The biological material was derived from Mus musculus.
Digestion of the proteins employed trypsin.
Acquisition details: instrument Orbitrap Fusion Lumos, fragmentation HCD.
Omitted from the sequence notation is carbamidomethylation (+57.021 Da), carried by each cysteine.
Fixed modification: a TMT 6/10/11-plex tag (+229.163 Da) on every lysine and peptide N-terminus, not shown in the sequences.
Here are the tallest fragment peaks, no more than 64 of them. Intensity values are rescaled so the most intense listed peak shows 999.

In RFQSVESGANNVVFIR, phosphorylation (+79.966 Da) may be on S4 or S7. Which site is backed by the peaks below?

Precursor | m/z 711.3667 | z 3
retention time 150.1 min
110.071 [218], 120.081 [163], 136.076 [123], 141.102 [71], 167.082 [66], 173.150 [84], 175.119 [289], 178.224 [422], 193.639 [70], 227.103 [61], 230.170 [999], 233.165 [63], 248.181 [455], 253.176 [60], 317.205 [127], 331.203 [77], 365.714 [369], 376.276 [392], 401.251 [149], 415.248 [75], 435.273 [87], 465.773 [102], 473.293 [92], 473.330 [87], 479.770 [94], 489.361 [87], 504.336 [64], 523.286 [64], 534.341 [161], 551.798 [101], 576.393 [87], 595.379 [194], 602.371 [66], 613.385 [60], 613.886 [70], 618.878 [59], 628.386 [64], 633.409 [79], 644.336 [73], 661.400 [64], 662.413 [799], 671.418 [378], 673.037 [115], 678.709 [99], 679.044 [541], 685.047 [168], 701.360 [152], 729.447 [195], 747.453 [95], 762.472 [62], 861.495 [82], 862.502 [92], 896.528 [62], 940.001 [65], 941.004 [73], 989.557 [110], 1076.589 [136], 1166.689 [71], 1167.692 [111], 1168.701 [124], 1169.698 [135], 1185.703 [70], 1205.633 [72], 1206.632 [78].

Localization to S4 is in line with y10 at 1076.589 and y11 at 1205.633; localization to S7 is not. The modified residue is S4: RFQS[+79.9663]VESGANNVVFIR.

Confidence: 0.99
Assigned peaks: 175.119 = y1 | 435.273 = y3 | 534.341 = y4 | 633.409 = y5 | 317.205 = y5++ | 747.453 = y6 | 861.495 = y7 | 989.557 = y9 | 1076.589 = y10 | 1205.633 = y11 | 193.639 = b1++ | 661.400 = b3 | 331.203 = b3++ | 365.714 = b4-H3PO4++ | 415.248 = b5-H3PO4++ | 479.770 = b6-H3PO4++ | 523.286 = b7-H3PO4++ | 551.798 = b8-H3PO4++ | 644.336 = b10-H3PO4++ | 701.360 = b11-H3PO4++ | 678.709 = prec-H3PO4+++ | 120.081 = immonium F | 230.170 = cleaved tag | 1206.632 = y11 iso1